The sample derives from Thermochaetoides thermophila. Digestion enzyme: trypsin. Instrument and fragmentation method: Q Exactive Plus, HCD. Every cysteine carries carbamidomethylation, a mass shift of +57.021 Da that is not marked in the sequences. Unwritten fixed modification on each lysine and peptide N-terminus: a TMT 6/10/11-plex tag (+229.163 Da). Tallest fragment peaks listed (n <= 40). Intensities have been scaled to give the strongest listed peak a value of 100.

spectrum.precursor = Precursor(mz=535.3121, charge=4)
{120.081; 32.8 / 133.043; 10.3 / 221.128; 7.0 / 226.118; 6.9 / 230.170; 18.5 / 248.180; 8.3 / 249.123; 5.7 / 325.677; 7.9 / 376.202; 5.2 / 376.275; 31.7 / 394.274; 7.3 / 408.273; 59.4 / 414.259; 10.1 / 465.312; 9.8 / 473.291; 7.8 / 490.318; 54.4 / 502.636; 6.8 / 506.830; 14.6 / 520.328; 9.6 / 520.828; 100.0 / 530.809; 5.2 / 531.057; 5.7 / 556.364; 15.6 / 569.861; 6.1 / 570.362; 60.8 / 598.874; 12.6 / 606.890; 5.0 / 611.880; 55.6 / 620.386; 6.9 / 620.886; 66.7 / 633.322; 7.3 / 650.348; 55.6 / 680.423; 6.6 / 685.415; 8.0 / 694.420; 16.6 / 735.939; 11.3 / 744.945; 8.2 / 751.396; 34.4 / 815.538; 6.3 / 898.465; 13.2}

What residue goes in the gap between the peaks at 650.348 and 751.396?
The observed gap, 101.048, agrees with the residue mass of threonine (T), 101.048.

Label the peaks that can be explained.
- 120.081: imm. F
- 133.043: imm. C(cam)
- 221.128: TF-CO internal
- 226.118: PQ internal
- 230.170: tag ion
- 249.123: TF internal
- 325.677: y3^2
- 376.202: y4^2
- 376.275: y1
- 408.273: b3^2
- 473.291: y2-NH3
- 490.318: y2
- 520.828: b5^2
- 530.809: p-H2O^4
- 531.057: p-NH3^4
- 570.362: b6^2
- 611.880: b7-H2O^2
- 620.886: b7^2
- 633.322: y3-NH3
- 650.348: y3
- 685.415: b8-H2O^2
- 694.420: b8^2
- 735.939: b9-H2O^2
- 744.945: b9^2
- 751.396: y4
- 815.538: b3
- 898.465: y5

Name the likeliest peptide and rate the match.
{"EKVPQVTFTCNK": "99%"}

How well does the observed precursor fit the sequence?
The calculated m/z equals 535.3116; accordingly, the error equals +0.9 ppm.

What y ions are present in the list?
y1, y2, y3, y4 and y5.

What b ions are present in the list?
b3, b5, b6, b7, b8 and b9.